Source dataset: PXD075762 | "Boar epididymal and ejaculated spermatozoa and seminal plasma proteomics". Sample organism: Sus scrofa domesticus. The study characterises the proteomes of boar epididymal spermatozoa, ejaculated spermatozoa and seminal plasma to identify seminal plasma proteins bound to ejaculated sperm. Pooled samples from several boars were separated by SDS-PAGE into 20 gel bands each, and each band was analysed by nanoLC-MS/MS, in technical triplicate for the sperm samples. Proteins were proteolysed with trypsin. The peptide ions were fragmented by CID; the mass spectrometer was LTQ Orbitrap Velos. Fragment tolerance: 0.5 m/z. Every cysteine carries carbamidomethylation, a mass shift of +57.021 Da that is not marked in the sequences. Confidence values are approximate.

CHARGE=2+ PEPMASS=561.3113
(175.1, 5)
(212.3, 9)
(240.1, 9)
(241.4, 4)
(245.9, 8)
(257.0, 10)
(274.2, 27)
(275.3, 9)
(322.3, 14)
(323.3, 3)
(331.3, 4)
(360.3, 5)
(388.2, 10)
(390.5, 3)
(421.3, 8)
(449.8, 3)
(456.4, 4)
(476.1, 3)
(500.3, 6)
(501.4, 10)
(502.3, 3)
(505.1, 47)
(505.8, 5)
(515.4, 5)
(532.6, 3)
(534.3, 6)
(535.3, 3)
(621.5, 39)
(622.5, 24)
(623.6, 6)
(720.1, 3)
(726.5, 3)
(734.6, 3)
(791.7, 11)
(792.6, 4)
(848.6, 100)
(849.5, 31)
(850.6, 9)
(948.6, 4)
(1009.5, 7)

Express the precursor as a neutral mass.
Using (m/z − 1.00728) × 2, the mass is 1120.608 Da.

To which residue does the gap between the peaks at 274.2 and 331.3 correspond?
Spacing 57.1 -> glycine (G), residue mass 57.0.

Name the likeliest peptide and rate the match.
ICGGISLVFR
Probability correct: 99%
Runners-up: none in contention

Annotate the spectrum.
175.1	y1
274.2	b2
322.3	y2
331.3	b3
360.3	a4
388.2	b4
421.3	y3
501.4	b5
502.3	b5+i
505.1	y9^2
534.3	y4
535.3	y4+i
621.5	y5
734.6	y6
791.7	y7
792.6	y7+i
848.6	y8
849.5	y8+i